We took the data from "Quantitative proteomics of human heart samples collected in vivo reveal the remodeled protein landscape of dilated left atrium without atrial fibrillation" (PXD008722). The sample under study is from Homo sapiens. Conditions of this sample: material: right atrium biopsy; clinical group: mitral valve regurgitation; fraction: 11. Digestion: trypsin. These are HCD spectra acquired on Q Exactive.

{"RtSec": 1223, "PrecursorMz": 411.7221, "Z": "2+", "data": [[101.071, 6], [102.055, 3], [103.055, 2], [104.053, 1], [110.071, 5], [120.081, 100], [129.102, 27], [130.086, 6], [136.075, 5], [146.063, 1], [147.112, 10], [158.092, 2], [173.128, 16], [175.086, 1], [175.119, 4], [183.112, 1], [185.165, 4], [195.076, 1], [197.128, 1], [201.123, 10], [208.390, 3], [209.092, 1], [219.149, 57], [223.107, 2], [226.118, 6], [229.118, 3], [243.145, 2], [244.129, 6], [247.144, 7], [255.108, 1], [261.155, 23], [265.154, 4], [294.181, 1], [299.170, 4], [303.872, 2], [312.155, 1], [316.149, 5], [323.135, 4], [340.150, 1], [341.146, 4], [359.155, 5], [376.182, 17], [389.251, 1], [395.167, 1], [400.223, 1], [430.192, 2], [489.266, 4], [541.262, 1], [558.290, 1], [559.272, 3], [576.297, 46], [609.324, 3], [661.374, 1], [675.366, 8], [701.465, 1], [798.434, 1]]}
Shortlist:
1) FVSIDNK - 99%
PTMs: none; Formula: C37H59N9O12; Cleavages seen: 6 of 6; Species: Homo sapiens; Order not fixed by the main ion series: none
Peak labels: {"immonium F": 120.081, "y1-H2O": 129.102, "y1-NH3": 130.086, "y1": 147.112, "int. SI-CO": 173.128, "int. SI-H2O": 183.112, "int. SI": 201.123, "a2": 219.149, "int. ID": 229.118, "y2-H2O": 243.145, "y2-NH3": 244.129, "b2": 247.144, "y2": 261.155, "int. SID": 316.149, "y3-NH3": 359.155, "y3": 376.182, "int. SIDN": 430.192, "y4": 489.266, "y5-H2O": 558.290, "y5-NH3": 559.272, "y5": 576.297, "y6": 675.366}